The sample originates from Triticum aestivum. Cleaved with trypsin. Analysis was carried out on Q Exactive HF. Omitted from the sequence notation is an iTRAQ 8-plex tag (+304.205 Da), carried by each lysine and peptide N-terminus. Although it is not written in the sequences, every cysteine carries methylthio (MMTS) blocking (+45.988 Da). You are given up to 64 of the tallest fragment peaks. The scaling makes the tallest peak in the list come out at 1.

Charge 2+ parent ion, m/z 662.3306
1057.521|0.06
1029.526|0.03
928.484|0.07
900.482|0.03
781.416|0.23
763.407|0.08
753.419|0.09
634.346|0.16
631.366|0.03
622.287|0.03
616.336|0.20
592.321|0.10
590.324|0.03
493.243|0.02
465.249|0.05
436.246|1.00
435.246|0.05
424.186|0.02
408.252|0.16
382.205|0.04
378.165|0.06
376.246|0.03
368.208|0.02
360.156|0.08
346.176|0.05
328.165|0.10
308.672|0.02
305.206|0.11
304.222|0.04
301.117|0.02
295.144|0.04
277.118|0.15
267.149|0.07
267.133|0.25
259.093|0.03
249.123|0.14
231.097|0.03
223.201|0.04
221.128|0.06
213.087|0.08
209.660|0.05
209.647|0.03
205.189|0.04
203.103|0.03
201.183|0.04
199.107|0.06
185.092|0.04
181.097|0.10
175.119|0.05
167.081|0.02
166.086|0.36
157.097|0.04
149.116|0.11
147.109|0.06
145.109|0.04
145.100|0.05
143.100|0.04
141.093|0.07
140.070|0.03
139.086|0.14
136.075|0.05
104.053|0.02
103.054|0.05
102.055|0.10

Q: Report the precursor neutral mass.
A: Result 1322.647 Da; calc: (m/z − 1.00728) × 2.

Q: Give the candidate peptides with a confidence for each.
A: MPTFFETF, 0.99

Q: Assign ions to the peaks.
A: 436.246: b1, 166.086: y1, 267.133: y2, 781.416: b4, 616.336: b3-H2O, 634.346: b3, 408.252: a1, 277.118: int FE, 249.123: y2-H2O, 181.097: int PT-H2O, 102.055: E immonium, 328.165: int PTF-H2O, 753.419: a4, 213.087: int ET-H2O, 763.407: b4-H2O, 928.484: b5, 267.149: int FF-CO, 1057.521: b6, 199.107: int PT, 378.165: y3-H2O, 346.176: int PTF, 295.144: int FF, 622.287: int PTFFE, 203.103: int ET-CO, 231.097: int ET, 1029.526: a6, 493.243: int PTFF, 424.186: int FFE, 104.053: M immonium

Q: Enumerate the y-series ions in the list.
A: y1 and y2.